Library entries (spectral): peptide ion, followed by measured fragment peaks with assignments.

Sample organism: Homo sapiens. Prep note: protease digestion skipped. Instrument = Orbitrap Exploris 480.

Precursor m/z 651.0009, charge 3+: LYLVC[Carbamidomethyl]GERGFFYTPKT
101.071 4
102.055 5 y1-H2O
110.071 3
120.081 8 F immonium
129.102 35
133.043 3 C(cam) immonium
133.086 3
136.076 79 Y immonium
178.053 3
185.165 11 internal LV-CO
213.160 4 internal LV
221.086 3
223.120 7
226.155 55 internal PK
228.170 4
245.077 3
248.160 6 y2
249.160 100 a2
277.155 60 b2
327.203 12 y3-H2O
345.214 40 y3
355.070 7
359.029 7
390.239 15 b3
416.203 7
429.090 10
446.262 7 y4
608.306 3
623.333 3
644.725 4
647.587 4
722.837 4 y12-H2O^2+
726.056 5
731.844 36 y12^2+
756.395 3 y6
763.746 3
764.867 6
772.375 6 y13-H2O^2+
773.367 3
781.379 44 y13^2+
787.427 8
787.741 4
807.408 4
816.411 3
821.403 17
823.340 3
828.918 10 y14-H2O^2+
837.921 94 y14^2+
854.354 3
910.450 3 y15-H2O^2+
919.453 31 y15^2+
926.469 3
958.454 4
1066.519 4
1116.496 3
1118.474 11
1173.533 3
1189.548 3
1217.543 14
1229.586 8
1286.604 5
1302.639 6
1330.629 26
1493.689 6
ID confidence: 99%

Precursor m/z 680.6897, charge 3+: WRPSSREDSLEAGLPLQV
101.071 9 Q immonium
102.055 1 E immonium
116.071 1
118.086 2 y1
120.081 1
129.103 2
133.086 3
136.076 2
167.057 5
178.053 1
183.115 2
183.149 7 internal LP-CO
211.144 7 internal LP
223.120 47
228.135 11 y2-H2O
228.171 4
229.118 9 y2-NH3
246.146 10 y2
326.161 2 b2-NH3
339.204 16 internal PLQ
343.189 1 b2
439.257 4 y4-NH3
443.217 2
456.179 2
456.283 11 y4
459.213 2
491.235 1
493.206 1
498.222 2
507.742 3 b8^2+
526.217 3
549.269 3
553.225 1
555.244 9
561.281 2
578.289 1
583.239 6
596.302 1 b5-H2O
606.291 14
624.302 1
636.302 2
653.325 5
663.318 4 b11-H2O^2+
672.322 6 b11^2+
707.845 2 b12^2+
727.837 1 b13-NH3^2+
736.353 27 b13^2+
757.093 1
770.392 1
778.897 28
783.892 2 b14-H2O^2+
784.394 3 b14-H2O^2+ 13C
784.895 3 b14-H2O^2+ 13C2
792.895 100 b14^2+
841.422 4 b15^2+
883.966 12
897.451 1
897.962 44 b16^2+
954.481 2
954.997 1
961.994 7 b17^2+
ID confidence: 99%

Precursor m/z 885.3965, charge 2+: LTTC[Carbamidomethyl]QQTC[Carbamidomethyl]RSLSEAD
113.060 10
126.055 34
127.040 11
134.045 13 y1
138.055 38
143.070 44
145.050 13
168.066 22
178.053 16
185.079 13
186.076 26
187.144 12 a2
197.128 9 b2-H2O
203.090 19
204.087 100
205.083 23 y2
215.140 16 b2
217.082 19 internal SE
221.102 10
288.119 19 internal SEA
298.177 16 b3-H2O
325.115 9
366.139 12
421.157 20 y4
609.775 13 b10-H2O^2+
618.776 17 b10^2+
619.263 11
640.294 11
661.320 17
666.319 12 b11-H2O^2+
675.323 12 b11^2+
676.283 9
709.827 19 b12-H2O^2+
711.816 9
717.814 9
718.829 21 b12^2+
732.332 10 b6
765.340 9
765.842 10
769.340 20
769.827 11
774.351 22 b13-H2O^2+
777.382 15 y7
778.329 13 y13^2+
783.356 26 b13^2+
809.865 10 b14-H2O^2+
818.875 26 b14^2+
867.398 14
876.388 21 precursor-H2O^2+
876.885 25 precursor-NH3^2+
937.409 23 y8
1038.454 43 y9
1125.506 9
1149.506 20 b9
1166.515 27 y10
1236.548 12 b10
1294.568 24 y11
1295.590 11
1349.636 42 b11
1436.661 14 b12
1437.644 12
1454.612 17 y12
1455.596 9
1555.642 14 y13
ID confidence: 99%

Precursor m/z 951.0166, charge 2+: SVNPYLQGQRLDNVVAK
129.103 39 y1-H2O
130.087 12 y1-NH3
143.070 16
147.113 35 y1
159.113 35 a2
167.056 10
178.054 44
187.108 25 b2
200.140 12 y2-H2O
210.025 29
218.150 73 y2
223.119 65
261.123 9 internal PY
274.092 10
301.152 28 b3
317.219 44 y3
525.169 14
530.331 36 y5
561.268 13 b5
593.309 10
593.810 11
629.343 10
642.839 16
650.325 13
674.352 10 b6
692.876 10
699.862 15
700.359 15
743.377 16 b13^2+
743.883 23 b13^2+ 13C
779.402 10
784.407 16 b7-H2O
792.425 11 y14-NH3^2+
792.916 31 b14^2+
800.947 68 y14^2+
801.445 100 y14^2+ 13C
842.441 10 b15^2+
857.969 45 y15^2+
911.450 10
926.461 9
929.474 10
936.741 12
942.504 32 precursor-NH3^2+
943.487 24
1071.537 9
1099.621 22 y10
1185.595 10
1227.689 30 y11
1284.677 10
1340.775 15 y12
1341.764 16
1371.705 38 b12
1372.727 22
1486.762 9
1557.839 10
1584.832 19 b14
1585.790 25
1586.832 9
1600.893 18 y14
1601.898 22 y14 13C
1602.871 12
1683.895 24 b15
1684.876 26
1754.930 9 b16
ID confidence: 99%